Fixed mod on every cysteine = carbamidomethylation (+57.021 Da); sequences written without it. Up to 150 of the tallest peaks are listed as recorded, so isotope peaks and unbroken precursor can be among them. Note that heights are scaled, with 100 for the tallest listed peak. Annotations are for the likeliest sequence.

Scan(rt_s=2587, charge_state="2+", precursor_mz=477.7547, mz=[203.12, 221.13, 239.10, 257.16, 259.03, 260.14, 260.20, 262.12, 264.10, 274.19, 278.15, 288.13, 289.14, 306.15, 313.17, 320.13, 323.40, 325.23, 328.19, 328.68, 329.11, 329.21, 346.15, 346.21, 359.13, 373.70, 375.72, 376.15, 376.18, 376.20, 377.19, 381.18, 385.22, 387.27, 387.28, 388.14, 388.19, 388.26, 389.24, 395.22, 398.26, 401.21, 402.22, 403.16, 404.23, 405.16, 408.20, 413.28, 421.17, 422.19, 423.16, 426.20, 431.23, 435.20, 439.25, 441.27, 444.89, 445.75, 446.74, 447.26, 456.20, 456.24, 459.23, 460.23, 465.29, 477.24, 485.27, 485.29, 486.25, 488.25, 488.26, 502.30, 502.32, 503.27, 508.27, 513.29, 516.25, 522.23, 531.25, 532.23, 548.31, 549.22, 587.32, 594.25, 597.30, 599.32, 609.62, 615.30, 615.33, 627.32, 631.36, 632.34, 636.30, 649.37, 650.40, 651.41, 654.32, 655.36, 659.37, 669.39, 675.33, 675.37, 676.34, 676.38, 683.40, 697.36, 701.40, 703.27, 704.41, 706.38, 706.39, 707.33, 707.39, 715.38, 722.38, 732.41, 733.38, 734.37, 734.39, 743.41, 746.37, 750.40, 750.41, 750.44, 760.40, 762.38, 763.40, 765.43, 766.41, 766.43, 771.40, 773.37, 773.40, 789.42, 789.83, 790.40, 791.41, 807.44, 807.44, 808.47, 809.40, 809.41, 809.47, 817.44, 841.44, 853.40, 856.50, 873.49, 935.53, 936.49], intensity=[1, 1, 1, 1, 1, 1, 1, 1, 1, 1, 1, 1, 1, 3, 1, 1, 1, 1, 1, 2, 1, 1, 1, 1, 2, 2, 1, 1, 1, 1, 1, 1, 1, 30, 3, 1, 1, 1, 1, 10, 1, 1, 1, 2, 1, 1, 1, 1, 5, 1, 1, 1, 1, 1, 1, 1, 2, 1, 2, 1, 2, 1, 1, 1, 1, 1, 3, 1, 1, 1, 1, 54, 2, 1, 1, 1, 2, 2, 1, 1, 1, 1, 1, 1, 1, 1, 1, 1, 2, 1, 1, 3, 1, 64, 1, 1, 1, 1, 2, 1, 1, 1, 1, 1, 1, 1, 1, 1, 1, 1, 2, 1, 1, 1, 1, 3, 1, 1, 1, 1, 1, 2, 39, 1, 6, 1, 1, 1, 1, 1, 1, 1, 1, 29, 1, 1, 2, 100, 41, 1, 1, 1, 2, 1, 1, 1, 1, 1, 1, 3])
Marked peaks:
| m/z | ion |
|---|---|
| 257.16 | y(2)-NH3 |
| 274.19 | y(2) |
| 278.15 | a(3) |
| 306.15 | b(3) |
| 328.19 | int. DLV |
| 375.72 | y(6)++ |
| 387.27 | y(3) |
| 395.22 | y(7)-H2O++ |
| 421.17 | int. GTFD |
| 435.20 | b(4)-H2O |
| 485.27 | y(4)-NH3 |
| 502.30 | y(4) |
| 631.36 | y(5)-H2O |
| 632.34 | y(5)-NH3 |
| 649.37 | y(5) |
| 732.41 | y(6)-H2O |
| 733.38 | y(6)-NH3 |
| 750.41 | y(6) |
| 762.38 | b(7)-H2O |
| 789.42 | y(7)-H2O |
| 790.40 | y(7)-NH3 |
| 807.44 | y(7) |
Match: FGTFDLVR - confident
Modified residues: none
Formula: C45H67N11O12
Error: -2.3 ppm
Share of listed intensity explained: 66%
Bond coverage: 6 of 7
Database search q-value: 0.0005
From protein: Cell surface protein SprA (sprA, A0A3M7TB84)
Location: 1224-1231
Species: Chryseobacterium nematophagum
Observed mass: 953.495 Da

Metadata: Sample origin: Chryseobacterium nematophagum. Sample conditions: material: culture supernatant (secreted proteins); time: overnight culture; extract: TCA precipitation. The peptides come from proteins digested with trypsin. Acquisition was done on timsTOF HT.